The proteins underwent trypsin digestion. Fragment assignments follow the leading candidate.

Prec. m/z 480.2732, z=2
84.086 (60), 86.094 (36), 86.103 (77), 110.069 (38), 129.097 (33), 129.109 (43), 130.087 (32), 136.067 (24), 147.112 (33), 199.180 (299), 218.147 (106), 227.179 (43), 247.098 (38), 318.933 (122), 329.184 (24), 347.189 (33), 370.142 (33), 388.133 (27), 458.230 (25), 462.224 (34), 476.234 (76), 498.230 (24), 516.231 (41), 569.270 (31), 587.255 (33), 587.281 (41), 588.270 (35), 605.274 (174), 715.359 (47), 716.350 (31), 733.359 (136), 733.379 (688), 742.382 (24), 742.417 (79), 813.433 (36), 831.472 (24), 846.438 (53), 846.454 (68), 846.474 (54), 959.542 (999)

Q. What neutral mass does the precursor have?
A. It comes to 958.532 Da, via (m/z − 1.00728) × 2.

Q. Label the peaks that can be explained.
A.
- 86.094: imm(L/I)
- 130.087: y1-NH3+
- 147.112: y1+
- 199.180: a2+
- 218.147: y2+
- 227.179: b2+
- 329.184: y3-H2O+
- 347.189: y3+
- 388.133: int EEE
- 458.230: y4-H2O+
- 476.234: y4+
- 516.231: int KEEE
- 587.255: y5-H2O+
- 605.274: y5+
- 715.359: y6-H2O+
- 716.350: y6-NH3+
- 733.379: y6+
- 742.382: b6+
- 813.433: b7+
- 846.454: y7+
- 959.542: parent+

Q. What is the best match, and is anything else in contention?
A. LIKEEEAK, very high

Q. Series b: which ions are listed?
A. b2, b6 and b7.

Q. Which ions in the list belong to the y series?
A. y1, y2, y3, y4, y5, y6 and y7.

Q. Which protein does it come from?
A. UPF0323 lipoprotein HP_0232 (HP_0232, O25018, Helicobacter pylori), residues 95 to 102.